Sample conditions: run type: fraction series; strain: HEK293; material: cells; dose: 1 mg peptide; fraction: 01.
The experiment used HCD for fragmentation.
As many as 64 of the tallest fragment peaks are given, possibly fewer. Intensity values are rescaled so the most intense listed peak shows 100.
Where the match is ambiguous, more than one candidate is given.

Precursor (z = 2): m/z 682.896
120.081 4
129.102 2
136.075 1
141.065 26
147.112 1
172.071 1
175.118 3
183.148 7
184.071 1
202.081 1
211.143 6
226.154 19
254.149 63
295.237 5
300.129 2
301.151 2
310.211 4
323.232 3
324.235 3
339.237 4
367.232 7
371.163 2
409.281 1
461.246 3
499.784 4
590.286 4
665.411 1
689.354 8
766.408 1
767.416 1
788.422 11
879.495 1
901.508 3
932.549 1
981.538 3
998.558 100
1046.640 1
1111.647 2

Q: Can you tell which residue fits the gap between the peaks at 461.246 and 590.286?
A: Difference 129.040, in line with glutamate (E) (residue mass 129.043).

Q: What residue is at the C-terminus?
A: The residue is arginine (R).

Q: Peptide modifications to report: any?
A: Yes, the peptide carries carbamylation on the N-terminus.

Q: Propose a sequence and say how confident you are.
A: (+43.01)-PLIPIVVEQTGR (99%)

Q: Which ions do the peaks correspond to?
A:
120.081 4 ?
129.102 2 ?
136.075 1 ?
141.065 26 b1
147.112 1 ?
172.071 1 ?
175.118 3 y1
183.148 7 internal IP-CO
184.071 1 ?
202.081 1 ?
211.143 6 internal IP
226.154 19 a2
254.149 63 b2
295.237 5 ?
300.129 2 ?
301.151 2 ?
310.211 4 internal PIV
323.232 3 ?
324.235 3 ?
339.237 4 a3
367.232 7 b3
371.163 2 ?
409.281 1 internal PIVV
461.246 3 y4
499.784 4 y9²⁺
590.286 4 y5
665.411 1 ?
689.354 8 y6
766.408 1 ?
767.416 1 ?
788.422 11 y7
879.495 1 ?
901.508 3 y8
932.549 1 ?
981.538 3 y9-NH3
998.558 100 y9
1046.640 1 ?
1111.647 2 y10

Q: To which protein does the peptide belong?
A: ATP-dependent Clp protease proteolytic subunit, mitochondrial (CLPP, Q16740), residues 57 to 68.